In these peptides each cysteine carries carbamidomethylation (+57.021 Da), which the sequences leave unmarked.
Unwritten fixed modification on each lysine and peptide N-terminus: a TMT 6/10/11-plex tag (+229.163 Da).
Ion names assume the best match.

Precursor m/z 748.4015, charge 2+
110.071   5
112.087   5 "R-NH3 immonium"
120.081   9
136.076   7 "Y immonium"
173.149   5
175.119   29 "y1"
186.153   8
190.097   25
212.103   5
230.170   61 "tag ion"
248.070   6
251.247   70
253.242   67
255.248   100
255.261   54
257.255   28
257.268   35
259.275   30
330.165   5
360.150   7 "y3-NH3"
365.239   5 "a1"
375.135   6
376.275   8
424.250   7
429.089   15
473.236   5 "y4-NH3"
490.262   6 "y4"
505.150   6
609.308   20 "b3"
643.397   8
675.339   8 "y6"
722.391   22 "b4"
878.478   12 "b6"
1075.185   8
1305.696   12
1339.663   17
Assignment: YSELVGQLSDR, 0.99
Calculated mass: 1494.7881 Da | Share of listed intensity explained: 26% | Bond coverage: 6 of 10 | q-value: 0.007 | From protein: Desmoplakin a (A0A3Q2DHX6) | Position in protein: 853-863 | Organism: Cyprinodon variegatus | Measured neutral mass: 1494.788 Da | Order taken from the database: Y1-E3, L8-D10

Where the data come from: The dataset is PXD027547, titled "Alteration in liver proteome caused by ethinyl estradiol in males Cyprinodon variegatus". The analysed material came from Cyprinodon variegatus. Conditions of this sample: run type: fraction series; material: liver; sex: male; TMT mix: 5 ethinyl estradiol 100 ng/L pools and 5 solvent control (DMSO) pools; time: 7 days exposure. The proteins were cleaved with trypsin. The mass spectrometer was LTQ Orbitrap Elite.